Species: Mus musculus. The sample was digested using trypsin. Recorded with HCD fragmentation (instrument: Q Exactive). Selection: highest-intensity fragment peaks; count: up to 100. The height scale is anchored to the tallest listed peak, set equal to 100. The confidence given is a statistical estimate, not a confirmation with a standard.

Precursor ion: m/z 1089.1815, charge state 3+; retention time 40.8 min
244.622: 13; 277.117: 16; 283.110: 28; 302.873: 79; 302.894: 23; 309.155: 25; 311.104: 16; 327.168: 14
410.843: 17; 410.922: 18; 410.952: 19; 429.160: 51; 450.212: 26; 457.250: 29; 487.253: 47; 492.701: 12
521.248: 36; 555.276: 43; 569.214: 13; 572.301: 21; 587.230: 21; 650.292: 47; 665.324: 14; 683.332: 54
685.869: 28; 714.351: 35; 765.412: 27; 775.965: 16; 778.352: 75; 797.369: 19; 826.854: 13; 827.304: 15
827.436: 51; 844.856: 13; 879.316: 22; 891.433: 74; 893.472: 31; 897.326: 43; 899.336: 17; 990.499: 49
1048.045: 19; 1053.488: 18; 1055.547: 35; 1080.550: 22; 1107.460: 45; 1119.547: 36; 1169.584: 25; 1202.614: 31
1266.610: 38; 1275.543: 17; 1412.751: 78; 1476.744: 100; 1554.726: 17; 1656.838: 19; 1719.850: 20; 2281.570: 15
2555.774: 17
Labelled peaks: a2 = 283.110, b2 = 311.104, internal-PAGT = 327.168, internal-PTDD = 429.160, y3 = 450.212, y4-CH4SO = 457.250, internal-PLFE = 487.253, y4 = 521.248, internal-PAGTLD = 555.276, internal-PTDDSA = 587.230, y5 = 650.292, y6-CH4SO = 714.351, y6 = 778.352, y7-CH4SO = 827.436, b8-H2O = 879.316, y7 = 891.433, b8 = 897.326, y8 = 990.499, y9-CH4SO = 1055.547, b10 = 1107.460, y9 = 1119.547, y10-CH4SO = 1202.614, y10 = 1266.610, b12 = 1275.543, y12-CH4SO = 1412.751, y12 = 1476.744, y14 = 1719.850
Plausible peptides:
* M[Oxidation]YPTDDSAPLPAGTLDQPLFEVIQEAM[Oxidation]QR (99%)
Modifications: oxidation on M1 and oxidation on M27 | Molecular formula: C142H221N35O49S2 | Error: -2.8 ppm | Share of listed intensity explained: 63% | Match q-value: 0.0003 | Taxon: Mus musculus